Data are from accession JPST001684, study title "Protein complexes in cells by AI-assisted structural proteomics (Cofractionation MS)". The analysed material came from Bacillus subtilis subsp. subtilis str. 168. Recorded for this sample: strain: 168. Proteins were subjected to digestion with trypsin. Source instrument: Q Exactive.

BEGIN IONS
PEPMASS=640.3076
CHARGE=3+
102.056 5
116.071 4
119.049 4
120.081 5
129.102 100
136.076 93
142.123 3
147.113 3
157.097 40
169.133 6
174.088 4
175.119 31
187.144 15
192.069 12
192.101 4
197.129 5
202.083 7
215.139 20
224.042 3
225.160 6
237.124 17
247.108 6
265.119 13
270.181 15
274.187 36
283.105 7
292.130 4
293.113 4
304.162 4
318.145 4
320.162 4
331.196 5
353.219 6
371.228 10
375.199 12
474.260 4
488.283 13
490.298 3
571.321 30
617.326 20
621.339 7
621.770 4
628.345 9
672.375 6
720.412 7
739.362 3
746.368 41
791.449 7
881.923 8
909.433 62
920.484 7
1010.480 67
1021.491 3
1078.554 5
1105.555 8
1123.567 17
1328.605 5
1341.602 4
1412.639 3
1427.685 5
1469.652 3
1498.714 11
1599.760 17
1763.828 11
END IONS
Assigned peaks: imm E at 102.056; a2+ at 129.102; imm Y at 136.076; b2+ at 157.097; y1+ at 175.119; YT-CO internal at 237.124; YT-H2O internal at 247.108; YT internal at 265.119; y2+ at 274.187; b3+ at 320.162; y4+ at 474.260; y5+ at 571.321; y6+ at 672.375; y16++ at 881.923; y12+ at 1328.605; y13+ at 1427.685; y14+ at 1498.714; y15+ at 1599.760
Leading candidate: GVYTAVTGPSYETPAEVR and a sodium ion in place of a proton (+21.982 Da), position not fixed by the fragments, probability 0.90
From protein: Purine nucleoside phosphorylase 1 (punA, P46354) | Position in protein: 180-197 | Taxon: Bacillus subtilis